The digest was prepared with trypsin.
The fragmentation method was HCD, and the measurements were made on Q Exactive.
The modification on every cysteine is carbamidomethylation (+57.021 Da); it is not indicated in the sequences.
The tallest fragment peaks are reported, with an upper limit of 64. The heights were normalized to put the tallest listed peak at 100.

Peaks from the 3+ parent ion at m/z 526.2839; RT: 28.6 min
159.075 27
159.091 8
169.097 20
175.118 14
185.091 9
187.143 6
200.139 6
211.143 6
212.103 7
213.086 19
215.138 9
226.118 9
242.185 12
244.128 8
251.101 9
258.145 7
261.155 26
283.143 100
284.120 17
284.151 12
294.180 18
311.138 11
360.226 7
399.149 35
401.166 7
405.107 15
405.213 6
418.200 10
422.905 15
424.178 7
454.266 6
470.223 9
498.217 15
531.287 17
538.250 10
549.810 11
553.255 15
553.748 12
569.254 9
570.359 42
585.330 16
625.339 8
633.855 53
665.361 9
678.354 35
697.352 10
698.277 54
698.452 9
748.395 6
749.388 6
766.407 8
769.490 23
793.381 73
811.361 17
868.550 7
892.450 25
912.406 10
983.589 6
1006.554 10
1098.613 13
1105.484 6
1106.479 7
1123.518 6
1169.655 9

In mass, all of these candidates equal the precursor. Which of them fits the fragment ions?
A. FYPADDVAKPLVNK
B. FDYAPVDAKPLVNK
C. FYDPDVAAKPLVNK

The answer is A. Ion types: b and y; matched: 13 for A, 6 for B and 7 for C.

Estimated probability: 99%
Assignments: y2 at 261.155, y3 at 360.226, y5 at 570.359, y6 at 698.452, y7 at 769.490, y8 at 868.550, y9 at 983.589, y10 at 1098.613, y10^2 at 549.810, y11 at 1169.655, y11^2 at 585.330, y12^2 at 633.855, y12^3 at 422.905, b2 at 311.138, y2-NH3 at 244.128, y12-NH3^2 at 625.339, a2 at 283.143, PADD internal at 399.149, ADDV internal at 401.166, PADDV internal at 498.217, PADDVA internal at 569.254